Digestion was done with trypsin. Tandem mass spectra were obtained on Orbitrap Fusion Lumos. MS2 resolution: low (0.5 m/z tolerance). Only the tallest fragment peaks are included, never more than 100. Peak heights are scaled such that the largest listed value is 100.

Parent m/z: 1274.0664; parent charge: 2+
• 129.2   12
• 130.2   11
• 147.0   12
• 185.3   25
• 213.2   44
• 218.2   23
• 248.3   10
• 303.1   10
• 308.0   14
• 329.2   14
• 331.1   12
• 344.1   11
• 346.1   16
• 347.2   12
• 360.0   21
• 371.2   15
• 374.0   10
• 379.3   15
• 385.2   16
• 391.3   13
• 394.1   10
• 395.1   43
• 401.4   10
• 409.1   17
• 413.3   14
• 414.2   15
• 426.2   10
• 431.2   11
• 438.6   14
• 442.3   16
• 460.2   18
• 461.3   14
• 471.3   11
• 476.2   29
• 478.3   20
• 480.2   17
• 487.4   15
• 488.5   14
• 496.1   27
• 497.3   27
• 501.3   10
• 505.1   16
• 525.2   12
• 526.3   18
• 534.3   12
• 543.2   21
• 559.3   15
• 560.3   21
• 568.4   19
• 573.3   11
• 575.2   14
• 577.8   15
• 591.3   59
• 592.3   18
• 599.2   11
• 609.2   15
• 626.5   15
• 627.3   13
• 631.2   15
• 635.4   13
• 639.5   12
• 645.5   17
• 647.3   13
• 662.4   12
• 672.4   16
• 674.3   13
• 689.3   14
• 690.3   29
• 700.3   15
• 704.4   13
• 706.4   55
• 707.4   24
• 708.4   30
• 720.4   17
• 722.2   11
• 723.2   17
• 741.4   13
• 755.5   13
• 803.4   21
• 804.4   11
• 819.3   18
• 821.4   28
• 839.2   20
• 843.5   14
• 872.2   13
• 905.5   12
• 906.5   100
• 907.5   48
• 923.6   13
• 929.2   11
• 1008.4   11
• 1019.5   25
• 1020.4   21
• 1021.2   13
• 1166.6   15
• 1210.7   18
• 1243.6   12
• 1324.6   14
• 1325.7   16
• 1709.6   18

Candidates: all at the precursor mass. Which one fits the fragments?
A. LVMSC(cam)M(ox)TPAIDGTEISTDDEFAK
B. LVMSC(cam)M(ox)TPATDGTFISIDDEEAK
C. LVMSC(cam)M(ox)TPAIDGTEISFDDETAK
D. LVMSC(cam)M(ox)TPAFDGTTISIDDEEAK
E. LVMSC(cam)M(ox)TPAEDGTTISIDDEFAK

B (LVMSC(cam)M(ox)TPATDGTFISIDDEEAK).

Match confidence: very strong
Assignments: y1-H2O = 129.2, y1 = 147.0, b2 = 213.2, y2 = 218.2, y3-H2O = 329.2, b3 = 344.1, y3 = 347.2, b4-H2O = 413.3, b4 = 431.2, y4 = 476.2, b5-H2O or y5-H2O = 573.3, y5 or b5 = 591.3, y6 = 706.4, y6 M+1 = 707.4, y13++ or b6-H2O = 720.4, y7 = 819.3, b7-H2O = 821.4, b7 = 839.2, y17++ = 905.5, y8 = 906.5, y8 M+1 = 907.5, y9 = 1019.5, y9 M+1 = 1020.4, y10 = 1166.6, y12 = 1324.6